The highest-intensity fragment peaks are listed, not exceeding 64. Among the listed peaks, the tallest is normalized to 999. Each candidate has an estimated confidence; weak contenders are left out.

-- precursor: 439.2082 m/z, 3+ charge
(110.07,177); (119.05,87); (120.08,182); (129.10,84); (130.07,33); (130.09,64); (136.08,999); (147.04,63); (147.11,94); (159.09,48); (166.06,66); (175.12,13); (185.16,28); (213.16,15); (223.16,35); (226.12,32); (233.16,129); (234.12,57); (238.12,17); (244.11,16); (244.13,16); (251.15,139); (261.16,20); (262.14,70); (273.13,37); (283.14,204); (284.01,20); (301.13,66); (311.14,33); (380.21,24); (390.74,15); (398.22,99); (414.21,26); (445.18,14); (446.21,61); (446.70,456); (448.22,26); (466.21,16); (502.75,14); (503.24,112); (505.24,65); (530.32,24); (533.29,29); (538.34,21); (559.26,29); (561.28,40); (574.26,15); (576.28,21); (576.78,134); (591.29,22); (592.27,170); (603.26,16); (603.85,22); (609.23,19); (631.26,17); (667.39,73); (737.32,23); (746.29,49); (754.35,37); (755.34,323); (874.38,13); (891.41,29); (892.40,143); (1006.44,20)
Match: YFIHYSGWN(+0.98)K - 99%
Mods: deamidation on N9 | Calculated mass: 1314.6033 Da | Backbone bonds with an ion: 9 of 9 | Neutral mass: 1314.603 Da | Residues whose order the peaks leave open: none
Labelled peaks:
136.08	immonium Y
446.70	y7^2
755.34	y6
283.14	a2
120.08	immonium F
110.07	immonium H
592.27	y5
892.40	y7
251.15	internal IH
576.78	y9^2
503.24	y8^2
398.22	internal FIH
147.11	y1
129.10	y1-H2O
262.14	y2
301.13	internal HY
505.24	y4
130.09	y1-NH3
159.09	immonium W
561.28	b4
273.13	internal HY-CO
223.16	internal IH-CO
311.14	b2
533.29	a4
414.21	internal IHY
448.22	y3
737.32	y6-H2O
244.13	y2-H2O
244.11	internal GW
574.26	y5-H2O
445.18	internal HYSG
874.38	y7-H2O

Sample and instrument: The sample comes from Homo sapiens. Protein digestion was performed with trypsin. Fragmented by HCD.